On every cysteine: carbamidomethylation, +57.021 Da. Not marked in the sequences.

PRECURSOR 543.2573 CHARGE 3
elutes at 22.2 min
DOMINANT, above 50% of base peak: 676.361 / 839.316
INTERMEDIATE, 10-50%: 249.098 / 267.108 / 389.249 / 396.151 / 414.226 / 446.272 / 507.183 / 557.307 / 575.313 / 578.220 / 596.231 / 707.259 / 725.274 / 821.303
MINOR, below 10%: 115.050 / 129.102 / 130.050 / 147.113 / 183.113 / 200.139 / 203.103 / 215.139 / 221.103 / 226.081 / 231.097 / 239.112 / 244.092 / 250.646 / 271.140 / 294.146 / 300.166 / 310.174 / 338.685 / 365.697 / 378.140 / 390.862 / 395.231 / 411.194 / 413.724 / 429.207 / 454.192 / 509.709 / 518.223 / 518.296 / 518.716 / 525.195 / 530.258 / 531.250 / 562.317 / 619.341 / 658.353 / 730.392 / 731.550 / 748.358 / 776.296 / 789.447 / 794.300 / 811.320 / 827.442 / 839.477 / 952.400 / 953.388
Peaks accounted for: 147.113 = y(1) +K, 389.249 = y(2) +K[GG], 446.272 = y(3) +G, 575.313 = y(4) +E, 676.361 = y(5) +T, 338.685 = y(5)++, 789.447 = y(6) +I, 395.231 = y(6)++, 267.108 = b(2) +EH, 396.151 = b(3) +E, 525.195 = b(4) +E, 596.231 = b(5) +A, 725.274 = b(6) +E, 839.316 = b(7) +N, 952.400 = b(8) +I, 129.102 = y(1)-H2O, 557.307 = y(4)-H2O, 658.353 = y(5)-H2O, 249.098 = b(2)-H2O, 378.140 = b(3)-H2O, 507.183 = b(4)-H2O, 578.220 = b(5)-H2O, 707.259 = b(6)-H2O, 821.303 = b(7)-H2O, 518.223 = b(9)-H2O++, 518.716 = b(9)-NH3++, 239.112 = a(2), 811.320 = a(7), 203.103 = internal TE-CO, 215.139 = internal IT, 226.081 = internal EN-H2O, 231.097 = internal TE, 244.092 = internal EN, 300.166 = internal GK[GG], 429.207 = internal EGK[GG], 530.258 = internal TEGK[GG]
Peptide: EHEEAENITEGK[GG]K - 0.99
Modifications: a diglycine remnant of ubiquitin on K12
Chemical formula: C66H106N20O28
Calculated mass: 1626.7485 Da
Error: +0.9 ppm
Share of listed intensity explained: 82%
Bond coverage: 11 of 12
Neutral mass: 1626.750 Da
Order not fixed by the main ion series: E1-H2

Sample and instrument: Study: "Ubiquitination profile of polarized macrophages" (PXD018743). Derived from Mus musculus. Experimental condition: material: macrophages; treatment: vehicle (PBS); extract: K-ε-GG ubiquitin remnant peptide enrichment. Proteolysis was carried out with trypsin. MS instrument: Q Exactive | fragmentation: HCD.